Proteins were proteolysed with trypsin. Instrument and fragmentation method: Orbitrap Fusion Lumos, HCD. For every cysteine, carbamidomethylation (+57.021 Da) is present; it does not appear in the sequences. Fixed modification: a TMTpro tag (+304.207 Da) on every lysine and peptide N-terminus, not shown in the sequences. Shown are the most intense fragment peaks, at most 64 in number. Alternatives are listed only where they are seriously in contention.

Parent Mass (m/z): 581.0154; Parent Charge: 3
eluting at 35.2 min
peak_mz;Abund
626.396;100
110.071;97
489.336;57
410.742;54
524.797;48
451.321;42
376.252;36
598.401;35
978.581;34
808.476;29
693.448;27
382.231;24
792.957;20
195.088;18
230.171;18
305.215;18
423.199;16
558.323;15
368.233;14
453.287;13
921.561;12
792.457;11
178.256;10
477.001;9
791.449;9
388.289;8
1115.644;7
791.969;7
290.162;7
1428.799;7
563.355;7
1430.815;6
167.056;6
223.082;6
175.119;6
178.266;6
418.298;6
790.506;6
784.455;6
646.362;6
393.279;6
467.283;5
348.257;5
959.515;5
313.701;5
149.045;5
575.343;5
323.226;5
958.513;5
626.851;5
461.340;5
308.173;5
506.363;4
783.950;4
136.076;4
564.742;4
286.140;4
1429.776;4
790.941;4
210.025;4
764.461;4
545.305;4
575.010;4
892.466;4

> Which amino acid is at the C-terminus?
K (lysine).

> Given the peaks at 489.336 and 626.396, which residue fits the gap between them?
The gap amounts to 137.060; the matching residue is histidine (H) at residue mass 137.059.

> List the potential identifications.
ALHHGIDLEK - 99%

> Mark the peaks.
ion	m/z
y1	451.321
y3	693.448
y4	808.476
y5	921.561
y6	978.581
y7	1115.644
y7 2+	558.323
y8 2+	626.851
b1	376.252
b2	489.336
b3	626.396
b3 2+	313.701
b4 2+	382.231
b5 2+	410.742
b6 2+	467.283
b7 2+	524.797
y4-NH3	791.449
a1	348.257
a2	461.340
a3	598.401
p-H2O 3+	575.010
p-NH3 3+	575.343
int(HG)	195.088
int(GID)	286.140
int(HGI)	308.173
int(HGID)	423.199
immonium H	110.071
intact tag	305.215

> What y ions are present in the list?
y1, y3, y4, y5, y6, y7 and y8.

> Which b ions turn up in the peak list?
b1, b2, b3, b4, b5, b6 and b7.

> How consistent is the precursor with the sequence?
The computed m/z is 581.0133; the error is therefore +3.7 ppm.